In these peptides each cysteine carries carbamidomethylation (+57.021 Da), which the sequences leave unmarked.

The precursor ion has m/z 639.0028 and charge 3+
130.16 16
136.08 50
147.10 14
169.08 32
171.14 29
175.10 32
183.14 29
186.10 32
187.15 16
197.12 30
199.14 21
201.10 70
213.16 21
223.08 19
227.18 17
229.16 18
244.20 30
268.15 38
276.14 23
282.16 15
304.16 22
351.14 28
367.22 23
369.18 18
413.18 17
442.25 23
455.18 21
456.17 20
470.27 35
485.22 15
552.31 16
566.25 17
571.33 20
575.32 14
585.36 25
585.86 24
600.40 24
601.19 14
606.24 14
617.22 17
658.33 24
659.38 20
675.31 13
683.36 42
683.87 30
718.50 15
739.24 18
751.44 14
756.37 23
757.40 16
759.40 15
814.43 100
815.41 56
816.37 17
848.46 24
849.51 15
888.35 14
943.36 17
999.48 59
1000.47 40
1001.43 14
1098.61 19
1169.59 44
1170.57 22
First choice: EVASYPVAVGKPGWETPK (0.90)
Modified residues: none; Monoisotopic mass: 1913.9887 Da; Precursor error: -1.1 ppm; Explained intensity: 40%; Bond coverage: 8 of 17; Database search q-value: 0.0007; Protein's organism: Trichodesmium erythraeum; Measured neutral mass: 1913.987 Da; Order not shown by the fragments: E1-V2, A3-Y5, P6-V7, G10-K11, P12-T16
Peak annotations:
| m/z | ion |
|---|---|
| 130.16 | y1-NH3 |
| 136.08 | immonium Y |
| 147.10 | y1 |
| 201.10 | a2 |
| 227.18 | y2-NH3 |
| 229.16 | b2 |
| 244.20 | y2 |
| 282.16 | b3-H2O |
| 369.18 | b4-H2O |
| 585.36 | y11^2 |
| 683.36 | y13^2 |
| 814.43 | y7 |
| 815.41 | y7 13C |
| 999.48 | y9 |
| 1000.47 | y9 13C |
| 1098.61 | y10 |
| 1169.59 | y11 |
| 1170.57 | y11 13C |

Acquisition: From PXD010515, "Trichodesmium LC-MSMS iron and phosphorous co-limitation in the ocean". The biological source of the sample is Trichodesmium erythraeum IMS101. The sample: strain: IMS101. Enzyme used for proteolysis: trypsin. Analysis was carried out on Orbitrap Fusion. Expect fragment mass errors of up to 0.5 m/z.